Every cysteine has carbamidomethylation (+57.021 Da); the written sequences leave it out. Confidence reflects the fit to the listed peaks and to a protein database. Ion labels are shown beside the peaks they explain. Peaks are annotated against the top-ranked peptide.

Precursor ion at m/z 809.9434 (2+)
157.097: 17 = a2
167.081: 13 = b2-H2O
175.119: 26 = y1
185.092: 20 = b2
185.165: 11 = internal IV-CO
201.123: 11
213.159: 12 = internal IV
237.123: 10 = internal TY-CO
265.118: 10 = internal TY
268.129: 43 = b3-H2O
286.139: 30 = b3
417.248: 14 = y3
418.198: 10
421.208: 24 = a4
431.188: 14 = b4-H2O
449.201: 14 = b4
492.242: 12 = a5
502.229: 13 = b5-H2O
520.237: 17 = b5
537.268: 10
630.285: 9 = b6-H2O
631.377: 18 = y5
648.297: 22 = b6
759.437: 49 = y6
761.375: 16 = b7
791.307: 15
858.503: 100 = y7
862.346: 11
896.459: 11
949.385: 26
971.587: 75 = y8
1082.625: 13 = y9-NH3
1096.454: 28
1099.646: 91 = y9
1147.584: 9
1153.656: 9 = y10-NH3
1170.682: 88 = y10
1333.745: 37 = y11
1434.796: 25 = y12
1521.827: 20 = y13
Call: PSTYAQIVQTLLER [0.99]
PTMs: none
Theoretical neutral mass: 1617.8726 Da
Matched intensity: 87%
Cleavages seen: 11 of 13
Protein: Reverse gyrase 2 (rgy2, O67226)
Position in protein: 1071-1084
Observed mass: 1617.872 Da
Order taken from the database: T10-L11, L12-E13

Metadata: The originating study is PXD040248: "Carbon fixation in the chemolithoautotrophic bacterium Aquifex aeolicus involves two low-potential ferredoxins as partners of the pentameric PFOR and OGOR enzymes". Sample from Aquifex aeolicus. The sample: strain: VF5; material: cells; medium: SME mineral medium with thiosulfate under H2/CO2; time: late exponential phase; extract: total protein extract (5% SDS), S-Trap digestion. Protein digestion was performed with trypsin. Measured on Q Exactive (HCD).